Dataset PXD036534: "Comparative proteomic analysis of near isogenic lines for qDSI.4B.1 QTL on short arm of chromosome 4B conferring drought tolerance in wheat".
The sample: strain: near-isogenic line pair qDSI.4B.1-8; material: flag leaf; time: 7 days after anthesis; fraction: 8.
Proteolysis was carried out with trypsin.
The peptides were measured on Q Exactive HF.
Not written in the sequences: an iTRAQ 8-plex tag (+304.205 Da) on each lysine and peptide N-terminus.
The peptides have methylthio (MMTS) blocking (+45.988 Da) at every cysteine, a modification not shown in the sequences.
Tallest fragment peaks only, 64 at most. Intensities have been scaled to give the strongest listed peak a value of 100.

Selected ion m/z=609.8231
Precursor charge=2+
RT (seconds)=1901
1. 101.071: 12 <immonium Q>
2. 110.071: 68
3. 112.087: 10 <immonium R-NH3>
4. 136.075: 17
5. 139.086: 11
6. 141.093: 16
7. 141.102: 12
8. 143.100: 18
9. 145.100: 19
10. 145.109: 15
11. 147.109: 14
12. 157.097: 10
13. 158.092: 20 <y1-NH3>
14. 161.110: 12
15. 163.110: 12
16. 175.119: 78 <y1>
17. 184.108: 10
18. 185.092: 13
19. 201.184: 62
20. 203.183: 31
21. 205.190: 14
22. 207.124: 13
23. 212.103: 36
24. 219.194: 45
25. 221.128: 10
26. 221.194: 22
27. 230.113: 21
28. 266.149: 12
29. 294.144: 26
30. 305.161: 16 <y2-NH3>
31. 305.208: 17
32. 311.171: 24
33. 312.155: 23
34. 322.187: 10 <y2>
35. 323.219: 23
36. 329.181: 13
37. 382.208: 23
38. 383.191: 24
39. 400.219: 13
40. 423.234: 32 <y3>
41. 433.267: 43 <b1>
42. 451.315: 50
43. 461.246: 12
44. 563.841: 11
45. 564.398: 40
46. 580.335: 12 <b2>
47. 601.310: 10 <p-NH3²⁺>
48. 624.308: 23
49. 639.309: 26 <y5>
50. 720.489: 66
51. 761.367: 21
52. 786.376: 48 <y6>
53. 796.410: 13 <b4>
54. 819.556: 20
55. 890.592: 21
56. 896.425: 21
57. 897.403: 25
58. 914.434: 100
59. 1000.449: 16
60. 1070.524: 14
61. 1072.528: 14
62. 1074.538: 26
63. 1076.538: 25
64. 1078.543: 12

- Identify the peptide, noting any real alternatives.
  QFSETFR
Est. probability: 98%

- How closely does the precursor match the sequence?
  That is an error of -2.5 ppm, since the calculated m/z is 609.8246.

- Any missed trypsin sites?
  No missed cleavages.

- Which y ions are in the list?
  y1, y2, y3, y5 and y6.

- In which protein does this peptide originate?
  Glucose-6-phosphate isomerase (LOC123187500, A0A3B5XU98), residues 128 to 134 (shared; other genes: 3).